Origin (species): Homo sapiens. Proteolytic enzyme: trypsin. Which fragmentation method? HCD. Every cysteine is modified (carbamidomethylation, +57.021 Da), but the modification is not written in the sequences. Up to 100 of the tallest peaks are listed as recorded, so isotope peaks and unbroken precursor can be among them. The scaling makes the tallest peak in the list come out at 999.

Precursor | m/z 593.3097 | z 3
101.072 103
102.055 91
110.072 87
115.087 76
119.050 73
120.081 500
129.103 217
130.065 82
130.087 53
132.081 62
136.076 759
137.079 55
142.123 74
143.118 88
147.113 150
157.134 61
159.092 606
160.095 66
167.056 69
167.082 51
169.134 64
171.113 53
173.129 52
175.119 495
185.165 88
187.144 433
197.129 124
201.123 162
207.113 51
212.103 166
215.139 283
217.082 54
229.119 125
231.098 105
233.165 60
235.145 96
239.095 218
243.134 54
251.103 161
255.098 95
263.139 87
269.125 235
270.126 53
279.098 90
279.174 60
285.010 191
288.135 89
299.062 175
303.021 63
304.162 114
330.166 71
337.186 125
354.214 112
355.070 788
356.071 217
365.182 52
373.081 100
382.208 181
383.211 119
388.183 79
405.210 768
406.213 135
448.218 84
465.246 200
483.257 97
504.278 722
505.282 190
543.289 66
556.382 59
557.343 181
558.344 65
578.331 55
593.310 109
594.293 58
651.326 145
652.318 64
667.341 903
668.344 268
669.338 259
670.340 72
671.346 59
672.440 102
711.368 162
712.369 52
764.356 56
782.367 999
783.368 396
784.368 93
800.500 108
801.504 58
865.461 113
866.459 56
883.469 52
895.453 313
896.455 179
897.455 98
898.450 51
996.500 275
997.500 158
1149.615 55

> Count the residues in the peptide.
Number of residues: 15.

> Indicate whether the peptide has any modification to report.
No, nothing to report.

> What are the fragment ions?
175.119 y1, 304.162 y2, 405.210 y3, 504.278 y4, 667.341 y5, 782.367 y6, 895.453 y7, 996.500 y8, 215.139 b2, 669.338 b6, 883.469 b8, 388.183 y3-NH3, 764.356 y6-H2O, 197.129 b2-H2O, 651.326 b6-H2O, 865.461 b8-H2O, 187.144 a2, 593.310 precursor^3, 143.118 internal-GL-CO, 171.113 internal-GL, 173.129 internal-VT-CO, 201.123 internal-VT, 212.103 internal-PN, 229.119 internal-LD, 231.098 internal-TE, 235.145 internal-YV-CO, 251.103 internal-DY-CO, 263.139 internal-YV, 269.125 internal-PNG, 270.126 internal-TW-H2O, 279.098 internal-DY, 288.135 internal-TW, 330.166 internal-TLD, 382.208 internal-PNGL, 483.257 internal-PNGLT, 102.055 imm. E, 136.076 imm. Y, 159.092 imm. W, 137.079 imm. Y 13C, 160.095 imm. W 13C, 406.213 y3 13C, 505.282 y4 13C, 668.344 y5 13C, 670.340 b6 13C, 671.346 b6 13C2, 783.368 y6 13C, 784.368 y6 13C2, 866.459 b8-H2O 13C, 896.455 y7 13C, 897.455 y7 13C2, 997.500 y8 13C

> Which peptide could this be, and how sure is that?
ITWPNGLTLDYVTER
How sure: 99%